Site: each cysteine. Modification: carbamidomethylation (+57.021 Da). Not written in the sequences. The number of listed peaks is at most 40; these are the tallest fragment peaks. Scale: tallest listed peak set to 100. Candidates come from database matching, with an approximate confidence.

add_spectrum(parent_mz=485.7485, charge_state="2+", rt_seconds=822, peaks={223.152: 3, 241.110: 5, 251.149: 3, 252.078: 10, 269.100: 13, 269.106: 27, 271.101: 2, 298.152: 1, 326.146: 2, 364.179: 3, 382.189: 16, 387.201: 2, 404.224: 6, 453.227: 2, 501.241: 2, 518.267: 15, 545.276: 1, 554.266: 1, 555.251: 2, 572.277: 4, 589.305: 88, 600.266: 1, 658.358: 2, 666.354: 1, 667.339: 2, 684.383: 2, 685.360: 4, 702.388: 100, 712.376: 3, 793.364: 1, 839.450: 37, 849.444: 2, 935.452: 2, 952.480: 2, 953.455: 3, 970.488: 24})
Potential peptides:
- MHIANGTAR (confidence 99%)
Modified residues: none; Monoisotopic mass: 969.4814 Da; Error: +1.0 ppm; Share of listed intensity explained: 86%; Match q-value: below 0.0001; Organism: Caulobacter vibrioides; Measured neutral mass: 969.482 Da; Residues whose order the peaks leave open: G6-R9
Peak identities: 404.224 is y4; 518.267 is y5; 589.305 is y6; 702.388 is y7; 839.450 is y8; 269.106 is b2; 382.189 is b3; 453.227 is b4; 387.201 is y4-NH3; 501.241 is y5-NH3; 572.277 is y6-NH3; 684.383 is y7-H2O; 685.360 is y7-NH3; 364.179 is b3-H2O; 241.110 is a2; 970.488 is prec; 251.149 is internal HI

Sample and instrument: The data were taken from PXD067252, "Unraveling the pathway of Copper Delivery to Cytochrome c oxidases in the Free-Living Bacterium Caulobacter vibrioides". Material from Caulobacter vibrioides NA1000 was analysed. The sample: strain: NA1000; material: whole cells. The digesting enzyme was trypsin. Measurements were performed with timsTOF Pro as the instrument.